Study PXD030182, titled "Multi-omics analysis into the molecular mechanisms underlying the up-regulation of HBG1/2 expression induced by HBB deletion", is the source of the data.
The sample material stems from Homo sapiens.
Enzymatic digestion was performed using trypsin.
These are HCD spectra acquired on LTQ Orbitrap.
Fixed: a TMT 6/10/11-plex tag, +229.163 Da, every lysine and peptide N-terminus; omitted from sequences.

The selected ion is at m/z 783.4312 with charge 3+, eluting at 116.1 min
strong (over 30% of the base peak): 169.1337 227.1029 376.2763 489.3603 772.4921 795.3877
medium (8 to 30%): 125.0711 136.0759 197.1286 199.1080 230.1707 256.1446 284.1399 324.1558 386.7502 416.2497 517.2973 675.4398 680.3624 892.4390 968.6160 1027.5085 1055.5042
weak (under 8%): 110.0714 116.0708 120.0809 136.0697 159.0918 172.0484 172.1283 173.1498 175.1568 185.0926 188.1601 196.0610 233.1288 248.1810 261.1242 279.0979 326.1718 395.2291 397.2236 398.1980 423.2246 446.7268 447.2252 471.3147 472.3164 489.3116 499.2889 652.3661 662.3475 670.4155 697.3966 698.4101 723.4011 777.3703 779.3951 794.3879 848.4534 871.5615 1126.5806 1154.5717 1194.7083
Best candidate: WTYDPYVPEPVPWLK (confidence 0.99)
PTMs: only the fixed ones | Molecular formula: C111[13C]8H168N20[15N]2O27 | Error: +2.5 ppm | Bonds covered: 13 of 14 | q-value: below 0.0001 | Source protein: Pre-rRNA-processing protein TSR1 homolog (TSR1, Q2NL82) | Order not shown by the fragments: P8-E9
Peak identities:
ion	m/z
y1	376.2763
y2	489.3603
y3	675.4398
y4	772.4921
y4(2+)	386.7502
y5	871.5615
y6	968.6160
y8	1194.7083
b1	416.2497
b2	517.2973
b3	680.3624
b4	795.3877
b5	892.4390
b6	1055.5042
b7	1154.5717
b2-H2O	499.2889
b3-H2O	662.3475
b4-H2O	777.3703
a3	652.3661
a6	1027.5085
a7	1126.5806
int. VP-CO	169.1337
int. VP	197.1286
int. PE-CO	199.1080
int. PE	227.1029
int. PY-CO	233.1288
int. PW-CO	256.1446
int. PY	261.1242
int. YD	279.0979
int. PW	284.1399
int. PEP	324.1558
int. VPE	326.1718
int. PWL	397.2236
int. VPEP	423.2246
immonium Y	136.0759
immonium W	159.0918
intact tag	230.1707